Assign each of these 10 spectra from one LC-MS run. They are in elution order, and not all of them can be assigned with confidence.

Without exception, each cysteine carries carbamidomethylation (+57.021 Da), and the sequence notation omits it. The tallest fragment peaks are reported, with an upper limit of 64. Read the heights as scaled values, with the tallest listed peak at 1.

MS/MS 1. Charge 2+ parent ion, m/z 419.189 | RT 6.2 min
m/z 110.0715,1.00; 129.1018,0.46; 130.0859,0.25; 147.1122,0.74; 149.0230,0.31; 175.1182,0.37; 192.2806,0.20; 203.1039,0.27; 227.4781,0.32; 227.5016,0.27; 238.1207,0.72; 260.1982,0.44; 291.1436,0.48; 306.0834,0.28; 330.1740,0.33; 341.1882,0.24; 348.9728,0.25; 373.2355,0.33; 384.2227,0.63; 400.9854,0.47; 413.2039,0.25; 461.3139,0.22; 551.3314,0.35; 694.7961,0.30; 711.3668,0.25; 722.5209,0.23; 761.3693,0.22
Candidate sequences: not identified

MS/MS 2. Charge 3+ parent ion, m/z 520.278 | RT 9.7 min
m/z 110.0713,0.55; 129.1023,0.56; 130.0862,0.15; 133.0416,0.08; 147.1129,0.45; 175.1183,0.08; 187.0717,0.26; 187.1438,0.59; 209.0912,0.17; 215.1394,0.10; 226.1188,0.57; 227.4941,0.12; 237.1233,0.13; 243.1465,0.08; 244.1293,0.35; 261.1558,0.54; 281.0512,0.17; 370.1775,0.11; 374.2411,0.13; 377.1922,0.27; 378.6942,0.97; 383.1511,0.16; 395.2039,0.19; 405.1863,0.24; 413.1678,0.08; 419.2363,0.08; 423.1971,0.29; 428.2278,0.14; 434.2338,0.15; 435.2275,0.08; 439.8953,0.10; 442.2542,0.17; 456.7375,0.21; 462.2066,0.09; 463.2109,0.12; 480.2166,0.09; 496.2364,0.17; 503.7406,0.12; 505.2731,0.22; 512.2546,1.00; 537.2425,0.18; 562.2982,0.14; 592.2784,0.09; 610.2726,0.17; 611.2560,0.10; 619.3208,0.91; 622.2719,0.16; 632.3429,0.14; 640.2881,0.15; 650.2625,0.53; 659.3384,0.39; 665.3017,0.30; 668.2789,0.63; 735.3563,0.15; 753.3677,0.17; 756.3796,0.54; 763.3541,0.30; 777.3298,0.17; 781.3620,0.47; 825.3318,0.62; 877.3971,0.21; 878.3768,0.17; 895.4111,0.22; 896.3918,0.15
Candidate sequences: unknown

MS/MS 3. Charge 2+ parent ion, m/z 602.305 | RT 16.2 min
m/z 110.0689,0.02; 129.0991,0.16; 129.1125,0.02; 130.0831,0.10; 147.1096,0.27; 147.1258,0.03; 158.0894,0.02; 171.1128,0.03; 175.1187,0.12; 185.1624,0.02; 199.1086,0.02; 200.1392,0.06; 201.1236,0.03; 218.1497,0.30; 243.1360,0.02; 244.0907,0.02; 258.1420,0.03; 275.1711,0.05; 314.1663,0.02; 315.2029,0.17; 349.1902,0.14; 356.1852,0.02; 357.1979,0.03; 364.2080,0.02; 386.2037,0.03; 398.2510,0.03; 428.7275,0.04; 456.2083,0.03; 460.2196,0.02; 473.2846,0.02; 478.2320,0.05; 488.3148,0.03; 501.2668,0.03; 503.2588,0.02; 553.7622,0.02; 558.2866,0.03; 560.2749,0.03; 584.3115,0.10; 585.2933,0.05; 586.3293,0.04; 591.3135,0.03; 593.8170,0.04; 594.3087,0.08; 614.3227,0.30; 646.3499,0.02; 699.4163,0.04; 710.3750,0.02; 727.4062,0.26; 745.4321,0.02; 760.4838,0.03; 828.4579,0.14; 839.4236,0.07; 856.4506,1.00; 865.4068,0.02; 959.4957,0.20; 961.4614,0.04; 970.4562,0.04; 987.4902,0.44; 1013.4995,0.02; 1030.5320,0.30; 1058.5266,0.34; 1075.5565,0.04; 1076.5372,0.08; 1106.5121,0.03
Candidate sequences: unknown

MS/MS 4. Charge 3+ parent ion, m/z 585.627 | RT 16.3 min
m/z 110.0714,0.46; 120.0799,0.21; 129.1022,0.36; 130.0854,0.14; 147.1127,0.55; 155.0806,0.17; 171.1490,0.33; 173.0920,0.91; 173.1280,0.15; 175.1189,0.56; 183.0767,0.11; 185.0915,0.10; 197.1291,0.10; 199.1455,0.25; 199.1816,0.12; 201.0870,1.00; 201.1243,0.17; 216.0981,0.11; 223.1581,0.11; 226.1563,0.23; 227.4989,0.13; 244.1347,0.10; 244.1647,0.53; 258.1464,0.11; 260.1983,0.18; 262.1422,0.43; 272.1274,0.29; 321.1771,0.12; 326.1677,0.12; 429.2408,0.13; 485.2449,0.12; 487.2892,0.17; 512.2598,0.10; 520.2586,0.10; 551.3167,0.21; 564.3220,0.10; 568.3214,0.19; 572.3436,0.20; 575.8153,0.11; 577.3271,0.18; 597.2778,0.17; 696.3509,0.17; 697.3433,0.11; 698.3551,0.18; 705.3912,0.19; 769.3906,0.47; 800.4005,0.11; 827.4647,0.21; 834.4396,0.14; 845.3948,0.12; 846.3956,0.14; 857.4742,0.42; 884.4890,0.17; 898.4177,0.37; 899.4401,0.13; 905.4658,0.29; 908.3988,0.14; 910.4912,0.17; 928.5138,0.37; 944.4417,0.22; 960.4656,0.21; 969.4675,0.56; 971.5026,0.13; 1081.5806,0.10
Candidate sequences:
1. SPHFQVVNEETPKDK [90%]
Modified residues: none | Order taken from the database: H3-Q5, N8-T11, P12-K13
Fragment annotation: 110.0714 -> imm H, 120.0799 -> imm F, 129.1022 -> y_1-H2O, 130.0854 -> y_1-NH3, 147.1127 -> y_1, 185.0915 -> b_2, 262.1422 -> y_2, 487.2892 -> y_4, 597.2778 -> b_5, 696.3509 -> b_6, 834.4396 -> y_14++, 960.4656 -> y_8

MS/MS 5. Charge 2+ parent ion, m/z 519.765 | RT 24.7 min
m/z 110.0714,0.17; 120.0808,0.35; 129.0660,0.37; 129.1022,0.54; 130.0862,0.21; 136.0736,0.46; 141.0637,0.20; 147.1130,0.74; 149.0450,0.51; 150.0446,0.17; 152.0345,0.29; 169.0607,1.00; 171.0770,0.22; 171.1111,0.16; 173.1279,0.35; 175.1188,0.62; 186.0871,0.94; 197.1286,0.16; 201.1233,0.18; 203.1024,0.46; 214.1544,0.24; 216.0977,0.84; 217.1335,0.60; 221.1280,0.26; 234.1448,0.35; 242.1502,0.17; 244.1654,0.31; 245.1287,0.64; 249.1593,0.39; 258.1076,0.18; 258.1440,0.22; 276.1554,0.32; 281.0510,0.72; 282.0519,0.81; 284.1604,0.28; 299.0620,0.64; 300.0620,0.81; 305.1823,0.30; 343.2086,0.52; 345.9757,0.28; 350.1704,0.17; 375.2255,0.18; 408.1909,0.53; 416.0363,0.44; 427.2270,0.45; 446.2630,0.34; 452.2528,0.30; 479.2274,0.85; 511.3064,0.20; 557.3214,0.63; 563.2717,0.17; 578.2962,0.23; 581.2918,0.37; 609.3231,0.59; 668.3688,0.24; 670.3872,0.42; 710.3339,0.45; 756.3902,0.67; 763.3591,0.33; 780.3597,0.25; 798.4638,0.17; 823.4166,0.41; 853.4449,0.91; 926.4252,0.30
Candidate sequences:
1. TNLEEFASK [90%]
Modified residues: none | Order taken from the database: T1-N2
Fragment annotation: 120.0808 -> imm F, 129.1022 -> y_1-H2O, 130.0862 -> y_1-NH3, 147.1130 -> y_1, 216.0977 -> b_2, 234.1448 -> y_2, 305.1823 -> y_3, 452.2528 -> y_4, 581.2918 -> y_5, 710.3339 -> y_6, 823.4166 -> y_7
Probably mixed in: GQPFYAVEK [z=2] - 186.0871 -> b_2, 276.1554 -> y_2, 375.2255 -> y_3, 446.2630 -> y_4, 609.3231 -> y_5, 756.3902 -> y_6, 853.4449 -> y_7

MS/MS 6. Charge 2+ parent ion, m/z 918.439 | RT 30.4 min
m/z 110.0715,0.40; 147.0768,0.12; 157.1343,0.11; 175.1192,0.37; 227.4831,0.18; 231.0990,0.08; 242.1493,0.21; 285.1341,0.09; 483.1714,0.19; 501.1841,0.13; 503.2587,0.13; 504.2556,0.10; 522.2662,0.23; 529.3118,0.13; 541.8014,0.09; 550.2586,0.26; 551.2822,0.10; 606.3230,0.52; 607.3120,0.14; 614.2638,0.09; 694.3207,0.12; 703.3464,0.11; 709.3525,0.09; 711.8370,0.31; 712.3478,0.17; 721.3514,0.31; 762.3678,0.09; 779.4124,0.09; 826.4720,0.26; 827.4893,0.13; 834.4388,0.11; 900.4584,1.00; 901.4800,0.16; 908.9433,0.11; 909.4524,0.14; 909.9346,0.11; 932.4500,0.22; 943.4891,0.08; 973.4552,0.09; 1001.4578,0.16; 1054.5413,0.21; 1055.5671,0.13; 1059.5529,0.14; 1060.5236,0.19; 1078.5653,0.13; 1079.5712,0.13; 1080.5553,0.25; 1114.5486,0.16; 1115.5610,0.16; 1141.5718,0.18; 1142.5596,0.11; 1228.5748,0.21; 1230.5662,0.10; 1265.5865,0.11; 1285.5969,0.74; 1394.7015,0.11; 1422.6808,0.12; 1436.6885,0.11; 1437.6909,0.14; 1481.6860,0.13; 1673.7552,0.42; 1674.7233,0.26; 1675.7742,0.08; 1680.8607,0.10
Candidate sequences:
1. ALGLDTGQQQDAQEFSK [50%]
Fragment annotation: 157.1343 -> a_2, 242.1493 -> b_3, 709.3525 -> y_6, 909.4524 -> prec-H2O++, 909.9346 -> prec-NH3++, 1265.5865 -> y_11

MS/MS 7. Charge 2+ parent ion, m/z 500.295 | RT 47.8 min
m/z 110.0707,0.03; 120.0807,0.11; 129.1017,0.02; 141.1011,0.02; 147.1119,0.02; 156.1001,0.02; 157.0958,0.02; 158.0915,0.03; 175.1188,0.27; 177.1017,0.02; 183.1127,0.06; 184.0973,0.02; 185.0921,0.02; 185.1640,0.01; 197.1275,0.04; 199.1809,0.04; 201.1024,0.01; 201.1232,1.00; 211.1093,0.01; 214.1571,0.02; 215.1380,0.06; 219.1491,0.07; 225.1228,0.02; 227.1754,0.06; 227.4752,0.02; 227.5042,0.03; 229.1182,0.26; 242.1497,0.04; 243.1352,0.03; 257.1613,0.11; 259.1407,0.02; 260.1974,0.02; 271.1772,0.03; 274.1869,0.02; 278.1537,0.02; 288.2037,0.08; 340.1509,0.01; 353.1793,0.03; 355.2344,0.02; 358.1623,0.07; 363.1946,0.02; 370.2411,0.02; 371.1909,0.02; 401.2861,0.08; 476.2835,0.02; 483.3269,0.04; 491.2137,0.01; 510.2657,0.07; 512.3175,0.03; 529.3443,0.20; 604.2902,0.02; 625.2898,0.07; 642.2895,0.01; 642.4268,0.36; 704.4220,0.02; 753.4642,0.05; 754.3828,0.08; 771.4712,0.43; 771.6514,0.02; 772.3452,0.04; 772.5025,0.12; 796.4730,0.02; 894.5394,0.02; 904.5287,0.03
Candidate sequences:
1. DLELQILR [95%]
Modified residues: none | Order taken from the database: D1-L2
Fragment annotation: 158.0915 -> y_1-NH3, 175.1188 -> y_1, 199.1809 -> int IL-CO, 201.1232 -> a_2, 211.1093 -> b_2-H2O, 215.1380 -> int LE-CO, 225.1228 -> int LE-H2O, 227.1754 -> int IL, 229.1182 -> b_2, 242.1497 -> int LQ, 243.1352 -> int LE, 271.1772 -> y_2-NH3, 288.2037 -> y_2, 340.1509 -> b_3-H2O, 353.1793 -> int ELQ-H2O, 355.2344 -> int LQI, 358.1623 -> b_3, 371.1909 -> int ELQ, 401.2861 -> y_3, 512.3175 -> y_4-NH3, 529.3443 -> y_4, 642.4268 -> y_5, 753.4642 -> y_6-H2O, 771.4712 -> y_6

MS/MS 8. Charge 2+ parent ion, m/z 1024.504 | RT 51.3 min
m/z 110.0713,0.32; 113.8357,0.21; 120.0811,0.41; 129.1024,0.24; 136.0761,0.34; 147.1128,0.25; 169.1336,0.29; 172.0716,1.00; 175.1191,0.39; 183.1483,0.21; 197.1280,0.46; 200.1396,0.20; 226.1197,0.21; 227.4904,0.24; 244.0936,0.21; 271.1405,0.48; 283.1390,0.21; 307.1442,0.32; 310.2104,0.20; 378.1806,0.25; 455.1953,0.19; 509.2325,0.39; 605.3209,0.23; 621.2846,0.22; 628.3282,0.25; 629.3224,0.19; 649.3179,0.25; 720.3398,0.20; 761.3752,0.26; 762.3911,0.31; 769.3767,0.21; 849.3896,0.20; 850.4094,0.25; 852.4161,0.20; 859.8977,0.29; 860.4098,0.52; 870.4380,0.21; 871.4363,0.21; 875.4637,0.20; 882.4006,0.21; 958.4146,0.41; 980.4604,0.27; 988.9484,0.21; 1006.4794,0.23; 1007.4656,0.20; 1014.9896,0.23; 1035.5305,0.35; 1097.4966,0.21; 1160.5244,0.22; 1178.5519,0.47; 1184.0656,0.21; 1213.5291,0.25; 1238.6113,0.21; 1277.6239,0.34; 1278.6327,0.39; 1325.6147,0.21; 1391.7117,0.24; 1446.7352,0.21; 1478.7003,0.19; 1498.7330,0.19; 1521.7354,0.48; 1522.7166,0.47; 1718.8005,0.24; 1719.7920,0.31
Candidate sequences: no confident match

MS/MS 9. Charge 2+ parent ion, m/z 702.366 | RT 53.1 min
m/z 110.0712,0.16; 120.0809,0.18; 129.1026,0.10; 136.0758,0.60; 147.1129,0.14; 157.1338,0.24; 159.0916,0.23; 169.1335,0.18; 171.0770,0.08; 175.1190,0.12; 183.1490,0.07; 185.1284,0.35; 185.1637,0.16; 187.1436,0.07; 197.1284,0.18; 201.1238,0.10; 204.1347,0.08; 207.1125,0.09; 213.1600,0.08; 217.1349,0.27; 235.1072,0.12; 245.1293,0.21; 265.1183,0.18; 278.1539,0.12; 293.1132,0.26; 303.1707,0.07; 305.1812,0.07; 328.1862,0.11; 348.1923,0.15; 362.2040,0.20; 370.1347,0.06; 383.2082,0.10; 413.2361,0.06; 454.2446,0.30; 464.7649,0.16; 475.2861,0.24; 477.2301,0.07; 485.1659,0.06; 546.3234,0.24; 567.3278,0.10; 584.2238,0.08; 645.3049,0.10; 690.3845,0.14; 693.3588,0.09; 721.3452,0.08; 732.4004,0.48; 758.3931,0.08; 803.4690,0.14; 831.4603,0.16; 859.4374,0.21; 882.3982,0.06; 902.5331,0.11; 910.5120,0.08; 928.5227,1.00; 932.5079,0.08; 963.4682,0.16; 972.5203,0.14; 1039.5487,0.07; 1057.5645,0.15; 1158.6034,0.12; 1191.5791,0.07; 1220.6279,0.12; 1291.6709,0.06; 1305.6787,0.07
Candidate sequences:
1. LVDLPCVMESLK [55%]
2. QSGNNVIADIIMK via the M+1 peak [5%]
Another sequence also explains some of the peaks.
Fragment annotation (first sequence): 129.1026 -> y_1-H2O, 147.1129 -> y_1, 185.1637 -> a_2, 213.1600 -> b_2, 328.1862 -> b_3, 693.3588 -> prec-H2O++, 963.4682 -> y_8, 1191.5791 -> y_10

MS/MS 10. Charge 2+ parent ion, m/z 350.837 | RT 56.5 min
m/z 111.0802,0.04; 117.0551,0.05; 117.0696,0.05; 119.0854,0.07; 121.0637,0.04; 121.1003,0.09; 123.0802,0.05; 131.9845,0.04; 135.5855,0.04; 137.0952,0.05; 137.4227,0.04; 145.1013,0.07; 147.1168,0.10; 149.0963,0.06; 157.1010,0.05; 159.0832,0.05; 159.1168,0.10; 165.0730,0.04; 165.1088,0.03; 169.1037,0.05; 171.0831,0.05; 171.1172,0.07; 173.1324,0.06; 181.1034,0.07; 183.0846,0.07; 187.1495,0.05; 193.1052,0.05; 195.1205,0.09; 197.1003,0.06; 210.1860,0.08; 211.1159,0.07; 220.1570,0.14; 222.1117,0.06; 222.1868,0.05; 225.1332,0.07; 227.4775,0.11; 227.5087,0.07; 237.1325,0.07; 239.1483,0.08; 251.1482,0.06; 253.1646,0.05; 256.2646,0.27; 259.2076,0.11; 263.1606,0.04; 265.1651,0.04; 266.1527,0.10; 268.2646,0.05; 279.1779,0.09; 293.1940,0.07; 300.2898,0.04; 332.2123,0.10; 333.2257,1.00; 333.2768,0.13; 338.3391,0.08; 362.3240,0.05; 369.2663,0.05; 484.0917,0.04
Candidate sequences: no confident match

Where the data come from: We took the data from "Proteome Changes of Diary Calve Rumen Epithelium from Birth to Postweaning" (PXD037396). Biological source: Bos taurus. Protein cleavage by trypsin. MS/MS on Q Exactive HF, fragmentation by HCD.